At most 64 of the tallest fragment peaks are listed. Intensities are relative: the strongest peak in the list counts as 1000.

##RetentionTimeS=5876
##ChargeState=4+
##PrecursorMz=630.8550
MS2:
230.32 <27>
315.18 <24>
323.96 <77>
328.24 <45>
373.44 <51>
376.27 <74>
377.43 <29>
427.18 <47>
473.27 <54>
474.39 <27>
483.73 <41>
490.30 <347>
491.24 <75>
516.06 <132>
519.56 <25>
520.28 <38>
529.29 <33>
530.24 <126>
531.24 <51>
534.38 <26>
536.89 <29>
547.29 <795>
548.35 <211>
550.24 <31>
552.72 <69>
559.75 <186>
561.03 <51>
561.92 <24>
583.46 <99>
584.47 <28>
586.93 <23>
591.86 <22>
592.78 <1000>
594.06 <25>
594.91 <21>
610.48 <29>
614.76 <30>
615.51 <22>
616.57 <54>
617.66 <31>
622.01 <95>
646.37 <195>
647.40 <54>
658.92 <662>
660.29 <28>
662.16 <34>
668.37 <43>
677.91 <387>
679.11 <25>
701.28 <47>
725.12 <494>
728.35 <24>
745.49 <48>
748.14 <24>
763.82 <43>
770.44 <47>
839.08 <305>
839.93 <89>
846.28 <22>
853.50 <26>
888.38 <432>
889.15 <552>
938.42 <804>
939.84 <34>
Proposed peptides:
1. [TMT6plex]-QK[TMT6plex]PDTC[Carbamidomethyl]M[Oxidation]IPMVVVGNK[TMT6plex] | very high, 98%
Mods: a TMT 6/10/11-plex tag on the N-terminus, a TMT 6/10/11-plex tag on K2, carbamidomethylation on C6, oxidation on M7 and a TMT 6/10/11-plex tag on K16 | Molecular formula: C101[13C]12H193N24[15N]3O30S3 | Theoretical neutral mass: 2519.3882 Da | Precursor mass error: +1.1 ppm | Backbone bonds with an ion: 7 of 15 | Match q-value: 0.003 | Protein: Ras-related protein Rap-1 (PAPYR_7758, A0ABQ8UHZ1) | Protein positions: 104-119 | Organism: Paratrimastix pyriformis | Measured neutral mass: 2519.391 Da | Order not fixed by the main ion series: Q1-I8, P9-M10
Peaks accounted for:
y1: 376.27
y2: 490.30
y2 iso1: 491.24
y3-17: 530.24
y3-17 iso1: 531.24
y8(2+): 536.89
y3: 547.29
y3 iso1: 548.35
y4: 646.37
y4 iso1: 647.40
b8(2+): 725.12
y5: 745.49
b10(2+): 839.08
b11(2+): 888.38
b12(2+): 938.42

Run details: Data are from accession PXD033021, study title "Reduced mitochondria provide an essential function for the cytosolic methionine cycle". The sample is from Paratrimastix pyriformis. Sample details: material: cells; tmt channels: differential centrifugation subcellular fractions (LOPIT). The peptides come from proteins digested with trypsin. Instrument and fragmentation method: Orbitrap Fusion, CID. Fragments were measured at unit resolution, so match them within 0.5 m/z.